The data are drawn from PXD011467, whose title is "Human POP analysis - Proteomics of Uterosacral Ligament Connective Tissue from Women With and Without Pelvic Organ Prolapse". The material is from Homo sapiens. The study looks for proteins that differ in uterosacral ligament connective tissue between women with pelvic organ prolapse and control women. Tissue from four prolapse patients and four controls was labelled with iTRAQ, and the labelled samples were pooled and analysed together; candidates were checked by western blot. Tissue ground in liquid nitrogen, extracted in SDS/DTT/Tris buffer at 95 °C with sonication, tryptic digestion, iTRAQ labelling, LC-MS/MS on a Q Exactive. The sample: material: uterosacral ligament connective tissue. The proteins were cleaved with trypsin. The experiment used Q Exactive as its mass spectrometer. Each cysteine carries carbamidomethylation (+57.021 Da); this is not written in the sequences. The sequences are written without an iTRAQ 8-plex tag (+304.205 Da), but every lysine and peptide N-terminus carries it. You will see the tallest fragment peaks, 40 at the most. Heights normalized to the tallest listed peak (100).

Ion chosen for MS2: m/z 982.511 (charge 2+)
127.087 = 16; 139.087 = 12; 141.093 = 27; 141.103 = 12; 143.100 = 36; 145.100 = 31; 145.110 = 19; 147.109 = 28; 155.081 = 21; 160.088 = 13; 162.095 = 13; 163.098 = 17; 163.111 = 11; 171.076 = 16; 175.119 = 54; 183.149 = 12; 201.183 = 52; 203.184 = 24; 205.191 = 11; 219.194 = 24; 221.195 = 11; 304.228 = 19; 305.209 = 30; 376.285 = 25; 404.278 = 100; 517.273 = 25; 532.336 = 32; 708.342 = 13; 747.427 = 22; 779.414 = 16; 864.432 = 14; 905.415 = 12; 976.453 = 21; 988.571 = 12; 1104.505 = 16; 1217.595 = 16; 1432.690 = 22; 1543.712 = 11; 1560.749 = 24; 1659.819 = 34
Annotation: y1 = 175.119; a1 = 376.285; b1 = 404.278; y4 = 517.273; b2 = 532.336; y12-NH3^2 = 708.342; b4 = 747.427; y7 = 905.415; y8 = 976.453; b6 = 988.571; y9 = 1104.505; y10 = 1217.595; y12 = 1432.690; y13-NH3 = 1543.712; y13 = 1560.749
Shortlist:
1) VQSQLQAMQENVER | 0.99
Modified residues: only the fixed ones | Chemical formula: C74[13C]7H138N25[15N]O28S | Calculated monoisotopic mass: 1963.0100 Da | Explained intensity: 44% | Cleavages seen: 8 of 13 | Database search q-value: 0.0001 | Neutral mass: 1963.007 Da | Order not shown by the fragments: S3-Q4, M8-E10, N11-E13